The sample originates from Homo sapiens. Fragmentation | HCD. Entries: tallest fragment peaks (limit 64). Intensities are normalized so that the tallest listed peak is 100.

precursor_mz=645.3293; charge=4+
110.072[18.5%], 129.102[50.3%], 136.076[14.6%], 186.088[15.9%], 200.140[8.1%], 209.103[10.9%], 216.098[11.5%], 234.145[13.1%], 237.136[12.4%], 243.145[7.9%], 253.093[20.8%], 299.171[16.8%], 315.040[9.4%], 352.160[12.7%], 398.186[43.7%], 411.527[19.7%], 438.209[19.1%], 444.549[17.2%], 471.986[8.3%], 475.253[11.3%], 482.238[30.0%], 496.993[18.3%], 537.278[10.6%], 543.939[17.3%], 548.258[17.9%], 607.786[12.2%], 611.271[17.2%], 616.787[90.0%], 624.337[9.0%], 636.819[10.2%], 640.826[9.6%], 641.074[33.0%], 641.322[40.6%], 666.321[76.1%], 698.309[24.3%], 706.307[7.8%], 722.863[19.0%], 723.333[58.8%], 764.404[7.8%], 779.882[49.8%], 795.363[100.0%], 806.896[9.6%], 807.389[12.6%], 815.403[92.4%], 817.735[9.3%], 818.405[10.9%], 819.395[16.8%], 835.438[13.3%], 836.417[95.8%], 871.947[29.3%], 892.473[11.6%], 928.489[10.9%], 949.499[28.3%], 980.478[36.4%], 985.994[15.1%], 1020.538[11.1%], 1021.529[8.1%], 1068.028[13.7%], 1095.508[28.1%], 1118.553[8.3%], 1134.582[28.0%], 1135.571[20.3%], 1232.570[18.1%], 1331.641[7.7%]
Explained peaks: 482.238: y4, 698.309: y6 +SE, 795.363: y7 +P, 398.186: y7^2+, 980.478: y9 +GK, 1095.508: y10 +D, 548.258: y10^2+, 1232.570: y11 +H, 616.787: y11^2+, 411.527: y11^3+, 1331.641: y12 +V, 666.321: y12^2+, 444.549: y12^3+, 722.863: y13^2+ +I, 779.882: y14^2+ +N, 815.403: y15^2+ +A, 543.939: y15^3+, 871.947: y16^2+ +I, 928.489: y17^2+ +L, 985.994: y18^2+ +D, 243.145: b2 +KN, 723.333: b6, 836.417: b7 +L, 949.499: b8 +I, 475.253: b8^2+, 1020.538: b9 +A, 1134.582: b10 +N, 624.337: b11^2+ +I, 892.473: b16^2+, 607.786: y11-18^2+, 806.896: y15-17^2+, 706.307: b6-17, 818.405: b7-18, 819.395: b7-17, 640.826: prec-18^4+, 641.074: prec-17^4+, 186.088: int(AN), 216.098: int(NT), 237.136: int(VH), 253.093: int(HD), 299.171: int(IAN), 352.160: int(VHD), 438.209: int(HDGK), 110.072: immonium H, 136.076: immonium Y, 641.322: prec-17^4+ isotope
Best hit: KNTTYDLIANIVHDGKPSEGSYR (0.99)
Modified residues: none
Chemical formula: C112H176N32O38
Calculated mass: 2577.2823 Da
Precursor mass error: +2.2 ppm
Share of listed intensity explained: 84%
Source protein: Ubiquitin carboxyl-terminal hydrolase 39 (USP39, Q53GS9)
Position in protein: 493-515
Stretches of unproven order: K1-N2, T3-Y5, G15-K16, S18-E19, G20-R23